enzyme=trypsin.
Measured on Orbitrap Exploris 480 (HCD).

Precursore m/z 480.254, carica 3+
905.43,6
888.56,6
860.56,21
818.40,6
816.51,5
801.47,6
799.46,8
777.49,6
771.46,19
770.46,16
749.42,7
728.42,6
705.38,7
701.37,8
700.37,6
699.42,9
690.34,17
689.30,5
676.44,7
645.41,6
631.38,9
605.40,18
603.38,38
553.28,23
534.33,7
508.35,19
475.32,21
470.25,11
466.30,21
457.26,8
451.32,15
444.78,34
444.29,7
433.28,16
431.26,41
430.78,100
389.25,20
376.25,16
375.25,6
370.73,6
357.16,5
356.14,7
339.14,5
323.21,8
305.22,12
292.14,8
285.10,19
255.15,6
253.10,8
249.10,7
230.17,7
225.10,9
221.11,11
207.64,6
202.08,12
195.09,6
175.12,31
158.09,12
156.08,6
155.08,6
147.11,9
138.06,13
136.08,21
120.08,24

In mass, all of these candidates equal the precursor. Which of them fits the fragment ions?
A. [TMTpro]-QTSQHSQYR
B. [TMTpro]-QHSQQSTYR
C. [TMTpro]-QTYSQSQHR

A, which is [TMTpro]-QTSQHSQYR.

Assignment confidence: 99%
Fragment assignments:
175.12	y1
553.28	y4
690.34	y5
818.40	y6
905.43	y7
433.28	b1
534.33	b2
749.42	b4
158.09	y1-NH3
136.08	immonium Y
305.22	tag ion